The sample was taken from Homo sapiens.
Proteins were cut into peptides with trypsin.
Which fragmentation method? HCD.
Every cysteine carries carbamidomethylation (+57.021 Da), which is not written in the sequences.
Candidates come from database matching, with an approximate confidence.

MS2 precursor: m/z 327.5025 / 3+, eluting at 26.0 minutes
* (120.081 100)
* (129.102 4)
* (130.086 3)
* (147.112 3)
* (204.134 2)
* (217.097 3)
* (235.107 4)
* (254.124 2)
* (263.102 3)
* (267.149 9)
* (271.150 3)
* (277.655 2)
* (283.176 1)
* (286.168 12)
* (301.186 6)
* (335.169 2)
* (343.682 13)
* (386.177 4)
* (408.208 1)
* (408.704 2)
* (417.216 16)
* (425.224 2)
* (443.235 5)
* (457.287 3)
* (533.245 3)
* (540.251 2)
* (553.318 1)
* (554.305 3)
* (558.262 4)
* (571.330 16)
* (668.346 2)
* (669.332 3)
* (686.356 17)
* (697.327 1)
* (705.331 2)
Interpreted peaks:
m/z 147.11: y1
m/z 204.13: y2
m/z 301.19: y3
m/z 457.29: y4
m/z 571.33: y5
m/z 286.17: y5²⁺
m/z 686.36: y6
m/z 343.68: y6²⁺
m/z 417.22: y7²⁺
m/z 129.10: y1-H2O
m/z 130.09: y1-NH3
m/z 283.18: y3-H2O
m/z 554.31: y5-NH3
m/z 277.66: y5-NH3²⁺
m/z 668.35: y6-H2O
m/z 669.33: y6-NH3
m/z 335.17: y6-NH3²⁺
m/z 408.21: y7-H2O²⁺
m/z 408.70: y7-NH3²⁺
m/z 267.15: a2
m/z 235.11: FD-CO internal
m/z 263.10: FD internal
m/z 271.15: NR internal
m/z 386.18: DNR internal
m/z 425.22: NRPG internal
m/z 533.25: FDNR internal
m/z 120.08: F immonium
Hits:
1) FFDNRPGK	0.99
Formula: C45H65N13O12; Monoisotopic mass: 979.4876 Da; Mass error: -1.9 ppm; Intensity explained: 92%; Bonds covered: 7 of 7; Source protein: 2'-5'-oligoadenylate synthase 2 (OAS2, P29728); Species: Homo sapiens; Observed mass: 979.486 Da